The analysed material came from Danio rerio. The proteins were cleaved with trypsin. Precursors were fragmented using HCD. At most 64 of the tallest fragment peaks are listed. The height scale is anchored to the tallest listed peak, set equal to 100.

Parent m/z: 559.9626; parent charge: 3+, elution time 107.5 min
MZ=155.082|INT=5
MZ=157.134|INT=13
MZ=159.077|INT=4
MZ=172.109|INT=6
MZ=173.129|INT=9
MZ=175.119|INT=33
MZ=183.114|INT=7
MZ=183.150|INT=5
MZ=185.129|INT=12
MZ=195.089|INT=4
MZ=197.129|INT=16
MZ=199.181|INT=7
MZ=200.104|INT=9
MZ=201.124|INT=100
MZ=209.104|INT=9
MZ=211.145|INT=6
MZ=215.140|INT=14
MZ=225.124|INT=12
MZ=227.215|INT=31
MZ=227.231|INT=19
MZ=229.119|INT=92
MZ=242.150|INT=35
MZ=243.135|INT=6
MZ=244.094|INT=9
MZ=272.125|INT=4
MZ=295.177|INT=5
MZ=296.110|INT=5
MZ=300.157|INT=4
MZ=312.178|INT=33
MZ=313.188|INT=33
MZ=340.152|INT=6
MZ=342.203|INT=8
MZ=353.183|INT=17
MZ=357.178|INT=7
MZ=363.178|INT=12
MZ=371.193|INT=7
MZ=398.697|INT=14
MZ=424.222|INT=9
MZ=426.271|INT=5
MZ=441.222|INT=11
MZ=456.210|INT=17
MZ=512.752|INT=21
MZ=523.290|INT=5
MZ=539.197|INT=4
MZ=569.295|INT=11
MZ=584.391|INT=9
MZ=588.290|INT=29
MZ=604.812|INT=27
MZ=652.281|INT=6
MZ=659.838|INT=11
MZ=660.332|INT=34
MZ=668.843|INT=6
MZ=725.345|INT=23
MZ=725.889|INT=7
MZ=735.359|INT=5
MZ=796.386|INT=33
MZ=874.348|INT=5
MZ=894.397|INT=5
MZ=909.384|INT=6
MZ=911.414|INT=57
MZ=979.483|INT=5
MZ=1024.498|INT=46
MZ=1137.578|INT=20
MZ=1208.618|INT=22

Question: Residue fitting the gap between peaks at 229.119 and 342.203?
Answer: The separation is 113.084, consistent with leucine or isoleucine (L/I) at residue mass 113.084.

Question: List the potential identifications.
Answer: VELQALIDAHFEHR, 0.99

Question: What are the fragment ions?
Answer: 201.124 a2; 229.119 b2; 911.414 y7; 1024.498 y8; 242.150 int LQ; 660.332 y11-NH3²⁺; 796.386 y6; 175.119 y1; 312.178 y2; 313.188 int LQA; 588.290 y4; 604.812 y10²⁺; 725.345 y5; 1208.618 y10; 512.752 y8²⁺; 1137.578 y9; 353.183 int ELQ-H2O; 456.210 y7²⁺; 398.697 y6²⁺; 215.140 int EL-CO; 157.134 int AL-CO; 363.178 y5²⁺; 225.124 int EL-H2O; 185.129 int AL; 659.838 y11-H2O²⁺; 441.222 y3; 569.295 y9²⁺; 200.104 int QA; 209.104 int AH; 342.203 b3; 371.193 int ELQ; 172.109 int QA-CO; 243.135 int EL; 668.843 y11²⁺; 426.271 int LQAL; 523.290 b5-H2O; 300.157 int IDA